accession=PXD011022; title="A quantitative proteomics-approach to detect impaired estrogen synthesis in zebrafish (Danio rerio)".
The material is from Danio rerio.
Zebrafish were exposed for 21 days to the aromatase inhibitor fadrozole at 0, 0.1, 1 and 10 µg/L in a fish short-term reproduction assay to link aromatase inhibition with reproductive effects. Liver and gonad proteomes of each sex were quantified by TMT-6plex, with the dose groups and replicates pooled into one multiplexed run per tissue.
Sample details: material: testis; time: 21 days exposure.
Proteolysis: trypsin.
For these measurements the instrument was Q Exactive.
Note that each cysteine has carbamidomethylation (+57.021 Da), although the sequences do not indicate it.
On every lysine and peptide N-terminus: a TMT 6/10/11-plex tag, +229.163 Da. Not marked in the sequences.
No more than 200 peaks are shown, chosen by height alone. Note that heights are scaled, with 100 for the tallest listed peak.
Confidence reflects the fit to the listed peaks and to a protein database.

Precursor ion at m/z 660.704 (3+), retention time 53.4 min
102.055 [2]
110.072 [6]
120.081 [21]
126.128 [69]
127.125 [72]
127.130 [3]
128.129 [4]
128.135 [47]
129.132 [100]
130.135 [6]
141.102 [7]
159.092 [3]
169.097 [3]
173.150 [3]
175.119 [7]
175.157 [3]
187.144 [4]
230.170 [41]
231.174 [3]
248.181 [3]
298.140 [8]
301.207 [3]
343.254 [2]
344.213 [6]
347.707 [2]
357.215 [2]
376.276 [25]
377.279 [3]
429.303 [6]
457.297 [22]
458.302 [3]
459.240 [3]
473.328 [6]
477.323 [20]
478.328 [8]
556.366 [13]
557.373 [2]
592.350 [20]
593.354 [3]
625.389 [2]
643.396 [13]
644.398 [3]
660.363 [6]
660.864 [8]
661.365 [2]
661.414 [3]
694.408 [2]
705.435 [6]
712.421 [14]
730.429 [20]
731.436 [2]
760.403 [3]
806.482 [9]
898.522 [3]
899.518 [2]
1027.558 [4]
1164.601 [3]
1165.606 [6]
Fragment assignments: 376.28 y1 +K | 477.32 y2 +T | 592.35 y3 +D | 705.44 y4 +I | 806.48 y5 +T | 344.21 b2 +GG | 457.30 b3 +L | 556.37 b4 +V | 643.40 b5 +S | 730.43 b6 +S | 898.52 b8 +PA | 1027.56 b9 +E | 625.39 b5-18 | 712.42 b6-18 | 429.30 a3 | 141.10 int. PA-28 | 169.10 int. PA | 298.14 int. PAE | 357.22 int. GLVS | 102.06 Imm-E | 120.08 Imm-F | 230.17 intact tag | 126.13 tag reporter | 127.13 tag reporter | 127.13 tag reporter | 128.13 tag reporter | 128.14 tag reporter | 129.13 tag reporter | 130.14 tag reporter | 231.17 intact tag 13C | 377.28 y1 13C | 458.30 b3 13C | 478.33 y2 13C | 557.37 b4 13C | 593.35 y3 13C | 644.40 b5 13C | 731.44 b6 13C | 899.52 b8 13C
Peptide: GGLVSSPAEFTIDTK [very strong, 99%]
Calculated mass: 1979.0981 Da; Bonds covered: 12 of 14; From protein: Filamin-B isoform X1 (flnba, A0AC58GU10); Location: 1050-1064; Taxon: Danio rerio; Order not shown by the fragments: G1-G2, P7-A8